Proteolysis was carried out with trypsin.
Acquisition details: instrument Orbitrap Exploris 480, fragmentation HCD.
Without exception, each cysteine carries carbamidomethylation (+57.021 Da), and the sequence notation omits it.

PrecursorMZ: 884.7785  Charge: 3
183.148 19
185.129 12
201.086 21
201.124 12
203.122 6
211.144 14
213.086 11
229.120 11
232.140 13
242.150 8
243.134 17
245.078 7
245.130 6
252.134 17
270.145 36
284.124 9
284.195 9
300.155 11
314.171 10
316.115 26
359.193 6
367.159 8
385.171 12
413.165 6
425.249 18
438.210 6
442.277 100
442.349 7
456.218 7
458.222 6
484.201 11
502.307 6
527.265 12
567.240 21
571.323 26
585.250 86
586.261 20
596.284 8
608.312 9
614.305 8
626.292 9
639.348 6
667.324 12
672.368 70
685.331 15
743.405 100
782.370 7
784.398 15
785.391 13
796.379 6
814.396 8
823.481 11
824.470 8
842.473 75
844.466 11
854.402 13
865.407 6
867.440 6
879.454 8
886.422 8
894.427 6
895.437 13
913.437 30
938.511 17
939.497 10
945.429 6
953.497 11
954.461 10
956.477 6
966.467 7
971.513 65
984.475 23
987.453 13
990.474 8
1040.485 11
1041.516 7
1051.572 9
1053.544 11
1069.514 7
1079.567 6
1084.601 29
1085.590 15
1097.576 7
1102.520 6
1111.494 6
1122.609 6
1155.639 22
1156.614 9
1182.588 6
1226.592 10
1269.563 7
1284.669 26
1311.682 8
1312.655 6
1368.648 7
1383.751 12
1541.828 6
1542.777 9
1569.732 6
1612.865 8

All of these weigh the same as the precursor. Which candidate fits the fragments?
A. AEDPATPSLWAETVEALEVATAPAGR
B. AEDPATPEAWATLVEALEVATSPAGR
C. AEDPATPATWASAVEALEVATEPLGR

Option C.

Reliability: confident, 99%
Fragment assignments: 185.129 = internal AL, 201.086 = b2, 201.124 = internal VE-CO, 213.086 = internal DP, 229.120 = internal VE, 232.140 = y2, 243.134 = internal LE, 245.078 = internal ED, 252.134 = internal PAT-H2O, 270.145 = internal PAT, 284.124 = internal DPA, 300.155 = internal AVE, 314.171 = internal EAL, 316.115 = b3, 385.171 = a4, 413.165 = b4, 425.249 = y4-NH3, 442.277 = y4, 484.201 = b5, 527.265 = internal PATWA, 567.240 = b6-H2O, 571.323 = y5, 585.250 = b6, 672.368 = y6, 743.405 = y7, 824.470 = y8-H2O, 842.473 = y8, 854.402 = b9, 953.497 = y9-H2O, 971.513 = y9, 1040.485 = b10, 1084.601 = y10, 1111.494 = b11, 1155.639 = y11, 1269.563 = b13, 1284.669 = y12, 1368.648 = b14, 1383.751 = y13, 1541.828 = y15, 1612.865 = y16
Looks chimeric with: LPEPTLEDIANFPLITYDAGFTGR (3+, m/z 884.12): 211.144 = b2, 608.312 = y6, 895.437 = b8, 987.453 = y9, 1079.567 = b10